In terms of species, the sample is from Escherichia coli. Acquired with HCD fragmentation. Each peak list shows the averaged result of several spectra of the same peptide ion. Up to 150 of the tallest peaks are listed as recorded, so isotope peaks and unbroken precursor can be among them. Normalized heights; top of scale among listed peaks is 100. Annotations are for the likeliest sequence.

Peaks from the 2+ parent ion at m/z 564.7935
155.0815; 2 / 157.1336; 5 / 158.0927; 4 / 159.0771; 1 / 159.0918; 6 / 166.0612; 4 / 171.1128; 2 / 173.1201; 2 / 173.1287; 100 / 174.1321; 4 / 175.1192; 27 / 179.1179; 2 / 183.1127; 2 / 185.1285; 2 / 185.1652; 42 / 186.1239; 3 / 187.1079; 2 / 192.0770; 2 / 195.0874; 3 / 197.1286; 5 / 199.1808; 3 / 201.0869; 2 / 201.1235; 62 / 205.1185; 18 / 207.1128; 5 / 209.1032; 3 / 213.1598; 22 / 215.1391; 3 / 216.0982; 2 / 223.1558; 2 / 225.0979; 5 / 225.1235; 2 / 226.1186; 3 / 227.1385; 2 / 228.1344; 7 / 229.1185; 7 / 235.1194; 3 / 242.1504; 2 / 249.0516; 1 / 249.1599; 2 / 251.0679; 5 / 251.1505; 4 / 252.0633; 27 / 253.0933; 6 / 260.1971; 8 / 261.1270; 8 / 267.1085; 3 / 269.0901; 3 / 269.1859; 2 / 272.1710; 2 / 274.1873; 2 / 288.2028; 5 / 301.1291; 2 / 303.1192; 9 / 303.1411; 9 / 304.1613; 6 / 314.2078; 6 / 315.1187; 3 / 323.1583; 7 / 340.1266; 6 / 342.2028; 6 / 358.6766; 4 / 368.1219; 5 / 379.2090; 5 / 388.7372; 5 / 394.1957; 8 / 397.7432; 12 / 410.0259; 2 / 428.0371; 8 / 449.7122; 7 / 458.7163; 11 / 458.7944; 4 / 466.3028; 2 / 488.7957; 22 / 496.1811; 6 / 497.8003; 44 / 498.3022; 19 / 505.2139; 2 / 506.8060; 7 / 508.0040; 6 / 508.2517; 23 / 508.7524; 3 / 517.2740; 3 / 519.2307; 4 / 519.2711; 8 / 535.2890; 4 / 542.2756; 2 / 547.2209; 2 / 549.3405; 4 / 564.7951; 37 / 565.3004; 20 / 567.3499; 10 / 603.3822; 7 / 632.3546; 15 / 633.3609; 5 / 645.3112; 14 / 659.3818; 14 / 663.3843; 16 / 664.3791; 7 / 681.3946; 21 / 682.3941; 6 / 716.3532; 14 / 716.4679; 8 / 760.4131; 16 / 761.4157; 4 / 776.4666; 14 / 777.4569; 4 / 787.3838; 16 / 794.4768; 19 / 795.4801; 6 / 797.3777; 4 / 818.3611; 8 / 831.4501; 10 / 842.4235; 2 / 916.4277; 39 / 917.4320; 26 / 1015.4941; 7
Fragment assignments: 158.0927 (y_1-NH3), 175.1192 (y_1), 185.1652 (a_2), 213.1598 (b_2), 314.2078 (a_3), 323.1583 (y_5++), 342.2028 (b_3), 358.6766 (y_6++), 379.2090 (y_3), 394.1957 (y_7++), 449.7122 (y_8-H2O++), 458.7163 (y_8++), 508.2517 (y_4), 564.7951 (prec++), 565.3004 (prec++ 13C), 645.3112 (y_5), 716.3532 (y_6), 787.3838 (y_7), 916.4277 (y_8), 917.4320 (y_8 13C), 1015.4941 (y_9)
Sequences that fit:
1) IVEAAHEFGR (99%)
Calculated mass: 1127.5724 Da
Share of listed intensity explained: 31%
From protein: NAD(P) transhydrogenase subunit alpha (pntA, P07001)
Species: Escherichia coli